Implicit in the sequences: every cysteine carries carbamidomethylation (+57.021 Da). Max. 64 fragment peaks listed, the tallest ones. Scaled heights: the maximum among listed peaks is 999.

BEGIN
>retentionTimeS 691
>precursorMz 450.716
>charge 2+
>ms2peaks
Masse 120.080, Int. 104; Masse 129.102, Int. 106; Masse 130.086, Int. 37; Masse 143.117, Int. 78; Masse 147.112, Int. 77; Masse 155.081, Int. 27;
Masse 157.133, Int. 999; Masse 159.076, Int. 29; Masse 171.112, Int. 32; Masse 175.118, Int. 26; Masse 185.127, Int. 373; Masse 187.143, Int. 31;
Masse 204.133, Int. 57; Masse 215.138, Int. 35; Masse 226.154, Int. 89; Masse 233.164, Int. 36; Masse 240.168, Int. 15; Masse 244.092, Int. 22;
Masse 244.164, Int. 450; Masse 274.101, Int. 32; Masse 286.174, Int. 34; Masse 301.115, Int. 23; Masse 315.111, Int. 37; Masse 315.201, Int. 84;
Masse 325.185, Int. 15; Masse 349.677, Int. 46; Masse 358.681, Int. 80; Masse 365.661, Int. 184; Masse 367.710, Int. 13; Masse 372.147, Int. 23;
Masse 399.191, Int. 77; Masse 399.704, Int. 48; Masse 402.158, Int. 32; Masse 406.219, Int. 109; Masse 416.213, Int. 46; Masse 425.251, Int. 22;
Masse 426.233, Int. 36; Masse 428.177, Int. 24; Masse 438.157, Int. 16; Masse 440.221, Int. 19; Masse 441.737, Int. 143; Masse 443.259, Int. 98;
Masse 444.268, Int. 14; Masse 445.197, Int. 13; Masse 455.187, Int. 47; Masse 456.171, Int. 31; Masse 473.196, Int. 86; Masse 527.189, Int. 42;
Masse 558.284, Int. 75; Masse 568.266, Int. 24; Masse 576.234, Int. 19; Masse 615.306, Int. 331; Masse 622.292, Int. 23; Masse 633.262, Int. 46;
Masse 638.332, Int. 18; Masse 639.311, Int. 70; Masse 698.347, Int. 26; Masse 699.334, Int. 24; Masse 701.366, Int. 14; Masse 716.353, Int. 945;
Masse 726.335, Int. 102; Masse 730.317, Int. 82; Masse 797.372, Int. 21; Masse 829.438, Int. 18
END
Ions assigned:
147.112  y1 +K
204.133  y2 +G
416.213  y4 +PD
633.262  y6 +GC
730.317  y7 +P
365.661  y7^2
171.112  b2 +AV
325.185  b4 +PG
129.102  y1-H2O
130.086  y1-NH3
143.117  a2
240.168  a3
Interpretation: AVPGCPDGK, probability 90%
Modifications: only the fixed ones
Molecular formula: C37H61N11O13S
Monoisotopic mass: 899.4171 Da
Share of listed intensity explained: 13%
Neutral mass: 899.417 Da
Stretches of unproven order: A1-V2, P6-D7

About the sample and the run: In terms of species, the sample is from Caenorhabditis elegans. Sample details: material: embryos; treatment: heat stress (26 °C); extract: GFP-Trap immunoprecipitation. The peptides result from digestion with trypsin. MS/MS on Orbitrap Exploris 480, fragmentation by HCD.